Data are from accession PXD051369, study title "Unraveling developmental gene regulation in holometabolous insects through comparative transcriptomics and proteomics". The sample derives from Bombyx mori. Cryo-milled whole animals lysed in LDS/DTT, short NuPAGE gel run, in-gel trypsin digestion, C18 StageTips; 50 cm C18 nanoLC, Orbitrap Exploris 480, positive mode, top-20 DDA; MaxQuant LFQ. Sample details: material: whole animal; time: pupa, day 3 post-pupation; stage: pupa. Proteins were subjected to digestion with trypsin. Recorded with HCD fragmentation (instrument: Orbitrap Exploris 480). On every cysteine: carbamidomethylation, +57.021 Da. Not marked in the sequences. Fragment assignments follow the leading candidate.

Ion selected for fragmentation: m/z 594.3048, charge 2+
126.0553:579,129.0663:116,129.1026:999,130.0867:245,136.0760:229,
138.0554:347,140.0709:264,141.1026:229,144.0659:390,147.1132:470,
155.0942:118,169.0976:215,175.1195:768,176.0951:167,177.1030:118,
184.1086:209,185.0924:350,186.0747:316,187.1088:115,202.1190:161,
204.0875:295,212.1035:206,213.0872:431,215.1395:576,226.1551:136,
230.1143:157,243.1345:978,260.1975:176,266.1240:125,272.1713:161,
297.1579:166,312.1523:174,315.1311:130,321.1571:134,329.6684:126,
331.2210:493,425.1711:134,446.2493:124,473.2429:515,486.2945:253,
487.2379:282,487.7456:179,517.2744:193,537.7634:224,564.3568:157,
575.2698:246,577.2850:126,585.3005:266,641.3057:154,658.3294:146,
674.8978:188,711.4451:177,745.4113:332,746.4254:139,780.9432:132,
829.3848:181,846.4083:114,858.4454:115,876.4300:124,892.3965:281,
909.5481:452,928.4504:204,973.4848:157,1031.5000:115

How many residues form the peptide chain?
Peptide length = 10 residues.

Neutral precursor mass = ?
1186.595 Da; that is (m/z − 1.00728) times 2.

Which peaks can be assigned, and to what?
175.1195 -> y1+; 331.2210 -> y2+; 446.2493 -> y3+; 658.3294 -> y5+; 329.6684 -> y5++; 846.4083 -> y7+; 473.2429 -> y8++; 537.7634 -> y9++; 243.1345 -> b2+; 641.3057 -> y5-NH3+; 321.1571 -> y5-NH3++; 829.3848 -> y7-NH3+; 928.4504 -> y8-NH3+; 215.1395 -> a2+; 585.3005 -> parent-H2O++

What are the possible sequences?
1. IEVSTPDDRR: 0.99

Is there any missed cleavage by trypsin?
Total missed: 1 (after R9).

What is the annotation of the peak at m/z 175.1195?
m/z 175.1195, ion y1+, the last residue (R), charge 1+.